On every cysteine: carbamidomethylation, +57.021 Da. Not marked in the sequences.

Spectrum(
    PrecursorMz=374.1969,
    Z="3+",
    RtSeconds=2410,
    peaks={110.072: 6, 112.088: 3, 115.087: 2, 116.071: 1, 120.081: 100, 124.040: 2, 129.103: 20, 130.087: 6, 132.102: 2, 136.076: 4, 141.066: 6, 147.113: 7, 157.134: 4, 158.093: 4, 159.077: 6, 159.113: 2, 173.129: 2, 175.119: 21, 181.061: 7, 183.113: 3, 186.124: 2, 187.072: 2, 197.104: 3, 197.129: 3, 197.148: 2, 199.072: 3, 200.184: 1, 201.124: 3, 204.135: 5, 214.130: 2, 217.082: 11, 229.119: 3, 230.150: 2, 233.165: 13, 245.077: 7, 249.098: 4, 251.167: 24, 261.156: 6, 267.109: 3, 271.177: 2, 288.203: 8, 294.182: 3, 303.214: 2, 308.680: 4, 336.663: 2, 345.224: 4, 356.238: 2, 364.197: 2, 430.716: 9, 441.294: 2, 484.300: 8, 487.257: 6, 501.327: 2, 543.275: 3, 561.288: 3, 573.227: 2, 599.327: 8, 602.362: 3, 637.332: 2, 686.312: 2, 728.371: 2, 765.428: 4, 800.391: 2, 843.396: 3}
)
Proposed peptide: FLDEDGRLR - very strong
Modified residues: none
Molecular formula: C48H77N15O16
Calculated mass: 1119.5673 Da
Intensity explained: 62%
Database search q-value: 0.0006
Source protein: Cytochrome P450 2S1 (Cyp2s1, Q9DBX6)
Residues: 418-426
Precursor neutral mass: 1119.569 Da
Ions assigned:
imm R-17 112.088
imm F 120.081
y1-17 158.093
y1 175.119
int LD-28 201.124
int GR 214.130
int DE-28 217.082
int LD 229.119
a2 233.165
int DE 245.077
y4(2+) 251.167
y2-17 271.177
y2 288.203
y5(2+) 308.680
y6-18(2+) 364.197
y7(2+) 430.716
y4-17 484.300
y8(2+) 487.257
y4 501.327
y5-17 599.327
y6-17 728.371
y7-17 843.396

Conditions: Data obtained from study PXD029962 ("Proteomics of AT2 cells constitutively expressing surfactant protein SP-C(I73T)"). Sample source (organism): Mus musculus. Sample conditions: strain: C57BL/6J; material: isolated lung alveolar type 2 cells; genotype: Sftpc I73T knock-in (I73T/CreERT). Cleavage enzyme: trypsin. Spectra were recorded on Q Exactive HF using HCD fragmentation.